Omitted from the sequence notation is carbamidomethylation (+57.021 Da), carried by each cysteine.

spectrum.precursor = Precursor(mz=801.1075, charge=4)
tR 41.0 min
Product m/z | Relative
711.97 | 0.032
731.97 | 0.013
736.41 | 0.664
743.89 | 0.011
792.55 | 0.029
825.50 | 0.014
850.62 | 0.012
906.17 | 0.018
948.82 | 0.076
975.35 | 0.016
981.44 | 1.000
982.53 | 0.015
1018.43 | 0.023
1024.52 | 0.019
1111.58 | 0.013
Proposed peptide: no peptide assigned

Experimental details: Source organism: Arabidopsis thaliana. Recombinant protein incubated with ATP, separated by SDS-PAGE, in-gel tryptic digestion, LC-MS/MS on an LTQ Orbitrap. Experimental condition: material: recombinant phototropin2 protein; genotype: wild type Phot2. Cleaved with trypsin. Fragmentation: CID; instrument: LTQ Orbitrap. MS2 resolution: low (0.5 m/z tolerance).